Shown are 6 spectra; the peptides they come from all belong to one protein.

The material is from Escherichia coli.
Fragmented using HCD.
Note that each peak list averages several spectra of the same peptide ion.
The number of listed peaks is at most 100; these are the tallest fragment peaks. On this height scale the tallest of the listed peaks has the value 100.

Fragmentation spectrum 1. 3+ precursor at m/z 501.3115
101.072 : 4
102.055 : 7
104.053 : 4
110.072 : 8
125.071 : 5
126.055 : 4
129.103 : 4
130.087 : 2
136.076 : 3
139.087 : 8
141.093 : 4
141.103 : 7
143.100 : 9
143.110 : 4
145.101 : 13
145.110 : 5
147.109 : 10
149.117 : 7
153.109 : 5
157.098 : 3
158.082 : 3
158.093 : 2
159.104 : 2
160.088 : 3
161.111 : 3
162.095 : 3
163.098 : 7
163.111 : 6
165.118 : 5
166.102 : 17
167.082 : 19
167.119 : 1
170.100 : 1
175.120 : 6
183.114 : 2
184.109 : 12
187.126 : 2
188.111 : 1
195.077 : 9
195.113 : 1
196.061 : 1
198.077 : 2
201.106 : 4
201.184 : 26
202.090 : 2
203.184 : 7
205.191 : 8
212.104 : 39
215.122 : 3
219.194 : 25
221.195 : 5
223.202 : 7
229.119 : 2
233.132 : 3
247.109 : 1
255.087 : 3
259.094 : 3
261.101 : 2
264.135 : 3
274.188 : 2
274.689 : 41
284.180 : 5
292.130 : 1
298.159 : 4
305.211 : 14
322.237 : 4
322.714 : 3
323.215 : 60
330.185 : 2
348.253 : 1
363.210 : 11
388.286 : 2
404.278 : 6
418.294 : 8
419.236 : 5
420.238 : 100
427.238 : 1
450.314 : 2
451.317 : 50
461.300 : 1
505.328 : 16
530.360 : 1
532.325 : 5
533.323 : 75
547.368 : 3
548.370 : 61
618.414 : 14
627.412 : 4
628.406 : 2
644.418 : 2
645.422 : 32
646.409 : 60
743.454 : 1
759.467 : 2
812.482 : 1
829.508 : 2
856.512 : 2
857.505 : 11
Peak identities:
internal PP-CO	167.12
internal PN-CO	184.11
internal PP	195.11
internal PN	212.10
y2²⁺	274.69
intact tag	305.21
y3²⁺	323.22
b1	420.24
y1	451.32
a2	505.33
y2-H2O	530.36
b2	533.32
y2	548.37
a3	618.41
y3-H2O	627.41
y3-H2O M+1	628.41
y3	645.42
b3	646.41
b4	743.45
y4	759.47
a5	829.51
y5	856.51
b5	857.51
Proposed sequence: (itraq8)-DLLPNPPK(itraq8) (0.99)

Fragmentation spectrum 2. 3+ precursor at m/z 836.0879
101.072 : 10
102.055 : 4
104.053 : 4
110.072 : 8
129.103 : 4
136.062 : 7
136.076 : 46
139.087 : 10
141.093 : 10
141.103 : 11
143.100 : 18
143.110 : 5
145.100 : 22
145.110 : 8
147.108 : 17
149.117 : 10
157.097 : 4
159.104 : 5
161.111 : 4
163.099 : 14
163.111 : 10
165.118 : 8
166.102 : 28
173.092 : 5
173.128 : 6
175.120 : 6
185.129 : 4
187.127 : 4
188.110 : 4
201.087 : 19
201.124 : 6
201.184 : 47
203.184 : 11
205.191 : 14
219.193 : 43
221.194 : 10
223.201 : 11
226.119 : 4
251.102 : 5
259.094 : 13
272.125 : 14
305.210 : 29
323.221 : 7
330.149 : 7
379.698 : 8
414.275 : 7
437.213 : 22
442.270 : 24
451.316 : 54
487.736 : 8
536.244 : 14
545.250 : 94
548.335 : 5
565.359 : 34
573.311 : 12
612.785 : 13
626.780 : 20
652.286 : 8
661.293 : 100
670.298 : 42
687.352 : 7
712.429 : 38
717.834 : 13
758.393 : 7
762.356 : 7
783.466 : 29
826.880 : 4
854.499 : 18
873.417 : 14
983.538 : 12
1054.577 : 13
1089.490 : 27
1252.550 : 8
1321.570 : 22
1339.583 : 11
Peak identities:
imm(E)	102.06
imm(M)	104.05
imm(H)	110.07
imm(Y)	136.08
internal AE-CO	173.09
internal SI-CO	173.13
internal IA	185.13
internal AE	201.09
internal SI	201.12
internal YS	251.10
internal AEA	272.13
intact tag	305.21
b4²⁺	379.70
a1	414.28
b5²⁺	437.21
b1	442.27
y1	451.32
b6²⁺	487.74
b7-H2O²⁺	536.24
b7²⁺	545.25
y2-NH3	548.34
y2	565.36
b2	573.31
b8²⁺	626.78
b9-H2O²⁺	661.29
b9²⁺	670.30
b3	687.35
y3	712.43
b10-H2O²⁺	717.83
b4	758.39
b11²⁺	762.36
y4	783.47
b12²⁺	826.88
y5	854.50
b5	873.42
y6	983.54
y7	1054.58
b7	1089.49
b8	1252.55
b9-H2O	1321.57
b9	1339.58
Proposed sequence: (itraq8)-HMNADTDYSIAEAAFNK(itraq8) (0.99)

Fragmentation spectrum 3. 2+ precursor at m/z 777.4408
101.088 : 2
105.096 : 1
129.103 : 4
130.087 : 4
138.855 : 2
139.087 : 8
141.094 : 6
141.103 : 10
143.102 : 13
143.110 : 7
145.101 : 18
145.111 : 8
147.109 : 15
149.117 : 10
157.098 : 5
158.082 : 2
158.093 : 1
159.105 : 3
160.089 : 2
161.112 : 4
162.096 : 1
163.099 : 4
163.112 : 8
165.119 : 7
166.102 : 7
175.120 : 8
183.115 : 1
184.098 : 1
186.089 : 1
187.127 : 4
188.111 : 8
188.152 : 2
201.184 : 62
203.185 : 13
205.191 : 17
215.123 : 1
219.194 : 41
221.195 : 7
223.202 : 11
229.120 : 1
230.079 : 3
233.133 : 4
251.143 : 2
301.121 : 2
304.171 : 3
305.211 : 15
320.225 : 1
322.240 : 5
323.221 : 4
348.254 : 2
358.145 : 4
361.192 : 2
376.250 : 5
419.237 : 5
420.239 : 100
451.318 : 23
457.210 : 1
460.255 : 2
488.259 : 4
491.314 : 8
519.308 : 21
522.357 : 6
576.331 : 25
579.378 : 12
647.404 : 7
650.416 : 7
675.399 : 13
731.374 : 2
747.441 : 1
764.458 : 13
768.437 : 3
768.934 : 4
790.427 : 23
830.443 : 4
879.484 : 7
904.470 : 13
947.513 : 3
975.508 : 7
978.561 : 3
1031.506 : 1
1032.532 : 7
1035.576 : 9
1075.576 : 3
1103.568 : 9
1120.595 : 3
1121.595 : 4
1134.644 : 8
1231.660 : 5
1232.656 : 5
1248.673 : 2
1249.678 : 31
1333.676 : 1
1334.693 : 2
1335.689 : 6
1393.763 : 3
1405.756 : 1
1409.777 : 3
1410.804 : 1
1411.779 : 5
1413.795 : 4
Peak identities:
intact tag	305.21
b1	420.24
y1	451.32
a2	491.31
b2	519.31
y2	522.36
b3	576.33
y3	579.38
a4	647.40
y4	650.42
b4	675.40
y5	764.46
precursor-H2O²⁺	768.44
precursor-NH3²⁺	768.93
b5	790.43
y6	879.48
b6	904.47
a7	947.51
b7	975.51
y7	978.56
b8	1032.53
y8	1035.58
a9	1075.58
b9	1103.57
y9	1134.64
Proposed sequence: (itraq8)-DVGVDNAGAK(itraq8) (0.99)

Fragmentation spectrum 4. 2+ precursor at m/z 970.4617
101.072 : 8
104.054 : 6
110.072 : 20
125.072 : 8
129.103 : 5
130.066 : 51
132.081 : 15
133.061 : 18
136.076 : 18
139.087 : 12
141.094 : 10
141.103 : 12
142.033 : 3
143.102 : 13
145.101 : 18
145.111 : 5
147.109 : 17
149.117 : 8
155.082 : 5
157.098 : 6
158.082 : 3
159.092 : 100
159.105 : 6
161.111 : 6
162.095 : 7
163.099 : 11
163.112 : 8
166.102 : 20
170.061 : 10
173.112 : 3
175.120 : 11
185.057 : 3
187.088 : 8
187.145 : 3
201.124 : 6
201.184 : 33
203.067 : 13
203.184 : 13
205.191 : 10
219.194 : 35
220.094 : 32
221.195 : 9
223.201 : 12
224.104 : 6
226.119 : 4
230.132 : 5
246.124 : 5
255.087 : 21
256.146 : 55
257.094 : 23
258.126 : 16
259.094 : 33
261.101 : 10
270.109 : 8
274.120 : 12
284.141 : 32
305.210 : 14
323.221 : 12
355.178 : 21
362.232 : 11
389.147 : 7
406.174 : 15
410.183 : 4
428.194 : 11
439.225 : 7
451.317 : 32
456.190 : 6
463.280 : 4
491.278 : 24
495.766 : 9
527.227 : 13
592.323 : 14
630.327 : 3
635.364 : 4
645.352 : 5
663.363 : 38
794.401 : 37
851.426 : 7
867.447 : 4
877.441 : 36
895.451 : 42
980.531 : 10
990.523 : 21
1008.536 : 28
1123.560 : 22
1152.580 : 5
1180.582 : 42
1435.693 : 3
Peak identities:
imm(M)	104.05
y1	133.06
imm(W)	159.09
y2-NH3	203.07
y2	220.09
internal N(deam)GP	270.11
intact tag	305.21
internal PWA	355.18
b1	362.23
y3-NH3	389.15
y3	406.17
internal N(deam)GPW	456.19
a2	463.28
b2	491.28
b3	592.32
a4	635.36
b4-H2O	645.35
b4	663.36
b5	794.40
a6	867.45
b6-H2O	877.44
b6	895.45
a7	980.53
b7-H2O	990.52
b7	1008.54
b8	1123.56
a9	1152.58
b9	1180.58
Proposed sequence: (itraq8)-GETAMTIN(deam)GPWAWSN (0.99)

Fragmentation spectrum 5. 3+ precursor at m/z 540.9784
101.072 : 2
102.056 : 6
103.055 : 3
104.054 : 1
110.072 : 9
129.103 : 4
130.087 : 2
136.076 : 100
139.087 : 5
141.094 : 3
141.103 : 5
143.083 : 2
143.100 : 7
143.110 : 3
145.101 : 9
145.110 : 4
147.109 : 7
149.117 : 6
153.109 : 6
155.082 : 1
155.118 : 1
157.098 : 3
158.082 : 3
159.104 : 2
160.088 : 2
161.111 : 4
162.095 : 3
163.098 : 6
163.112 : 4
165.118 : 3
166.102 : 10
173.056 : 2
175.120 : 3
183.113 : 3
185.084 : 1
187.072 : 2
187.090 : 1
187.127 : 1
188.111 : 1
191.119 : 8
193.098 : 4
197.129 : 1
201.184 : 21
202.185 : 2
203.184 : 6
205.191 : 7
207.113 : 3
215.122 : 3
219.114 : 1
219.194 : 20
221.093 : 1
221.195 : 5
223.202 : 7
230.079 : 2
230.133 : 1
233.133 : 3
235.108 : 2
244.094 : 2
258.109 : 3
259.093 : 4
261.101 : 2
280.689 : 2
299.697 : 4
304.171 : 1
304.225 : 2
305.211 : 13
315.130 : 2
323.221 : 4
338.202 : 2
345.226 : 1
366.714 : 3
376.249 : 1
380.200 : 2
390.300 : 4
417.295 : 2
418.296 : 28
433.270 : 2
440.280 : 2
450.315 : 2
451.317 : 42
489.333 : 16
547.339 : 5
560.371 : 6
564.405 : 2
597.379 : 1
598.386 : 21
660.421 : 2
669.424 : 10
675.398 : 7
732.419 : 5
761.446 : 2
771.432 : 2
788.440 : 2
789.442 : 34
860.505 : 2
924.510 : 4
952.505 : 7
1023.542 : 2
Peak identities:
imm(Y)	136.08
internal AA	143.08
internal DG	173.06
internal AD	187.07
internal AF-CO	191.12
internal GY-CO	193.10
internal YA-CO	207.11
internal AF	219.11
internal GY	221.09
internal DGG	230.08
internal YA	235.11
internal ADG	244.09
internal AAD	258.11
y2²⁺	299.70
intact tag	305.21
internal AADG	315.13
a1	390.30
b1	418.30
y1	451.32
b2	489.33
b3	560.37
y2	598.39
y3	669.42
b4	675.40
b5	732.42
a6	761.45
b6-H2O	771.43
b6	789.44
a7	924.51
b7	952.51
b8	1023.54
Proposed sequence: (itraq8)-IAADGGYAFK(itraq8) (0.99)

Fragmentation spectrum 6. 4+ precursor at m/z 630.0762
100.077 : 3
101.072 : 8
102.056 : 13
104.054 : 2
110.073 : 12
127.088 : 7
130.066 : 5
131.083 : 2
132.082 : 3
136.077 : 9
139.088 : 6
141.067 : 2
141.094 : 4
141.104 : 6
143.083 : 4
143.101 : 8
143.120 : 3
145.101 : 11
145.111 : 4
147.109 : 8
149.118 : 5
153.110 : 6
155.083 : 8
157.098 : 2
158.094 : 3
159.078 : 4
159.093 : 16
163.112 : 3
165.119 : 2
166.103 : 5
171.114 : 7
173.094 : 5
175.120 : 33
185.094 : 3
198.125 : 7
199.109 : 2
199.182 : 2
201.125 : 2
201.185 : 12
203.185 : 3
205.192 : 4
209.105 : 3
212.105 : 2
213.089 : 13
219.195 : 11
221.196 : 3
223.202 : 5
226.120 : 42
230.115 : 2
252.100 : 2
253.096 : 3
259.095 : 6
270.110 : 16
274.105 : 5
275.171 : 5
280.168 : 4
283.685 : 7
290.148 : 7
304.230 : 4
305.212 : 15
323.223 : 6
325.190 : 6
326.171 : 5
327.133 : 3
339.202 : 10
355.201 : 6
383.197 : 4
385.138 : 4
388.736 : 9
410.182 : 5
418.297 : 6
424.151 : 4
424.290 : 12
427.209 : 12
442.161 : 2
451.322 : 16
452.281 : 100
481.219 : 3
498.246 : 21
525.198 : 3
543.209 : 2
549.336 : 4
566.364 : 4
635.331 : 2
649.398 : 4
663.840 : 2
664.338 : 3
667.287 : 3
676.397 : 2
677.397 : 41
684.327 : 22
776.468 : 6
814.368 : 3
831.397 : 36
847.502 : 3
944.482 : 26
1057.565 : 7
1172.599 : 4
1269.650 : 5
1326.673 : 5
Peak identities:
imm(Q)	101.07
imm(H)	110.07
internal GP-CO	127.09
internal TG-CO	131.08
internal TG-H2O	141.07
internal AA	143.08
internal VA-CO	143.12
internal AT-CO	145.10
internal GP	155.08
y1-NH3	158.09
internal TG	159.08
imm(W)	159.09
internal VA	171.11
internal AT	173.09
y1	175.12
internal PD-CO	185.09
internal PQ-CO	198.13
internal AH	209.11
internal ATG-H2O	212.11
internal PD	213.09
internal PQ	226.12
internal ATG	230.12
internal HD	253.10
internal DGP	270.11
internal TGD	274.11
y2	290.15
intact tag	305.21
internal PQV	325.19
internal PDI	326.17
internal GDGP	327.13
internal GPDI	383.20
internal DGPD	385.14
y3-NH3	410.18
a1	424.29
y3	427.21
b1	452.28
y4	498.25
b2	549.34
y10²⁺	635.33
a3	649.40
y11²⁺	663.84
y11²⁺ M+1	664.34
b3	677.40
y5	684.33
b4	776.47
y6-NH3	814.37
y6	831.40
b5	847.50
y7	944.48
y8	1057.57
y9	1172.60
y10	1269.65
y11	1326.67
Proposed sequence: (itraq8)-FPQVAATGDGPDIIFWAHDR (0.99)

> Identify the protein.
Maltose/maltodextrin-binding periplasmic protein (malE, P0AEX9).

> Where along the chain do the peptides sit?
FPQVAATGDGPDIIFWAHDR (73-92), DLLPNPPK (146-153), IAADGGYAFK (187-196), DVGVDNAGAK (206-215), HMNADTDYSIAEAAFNK (229-245), GETAMTINGPWAWSN (246-260).

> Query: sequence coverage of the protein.
Of the 396 residues in the protein, the peptides cover 80, or 20%.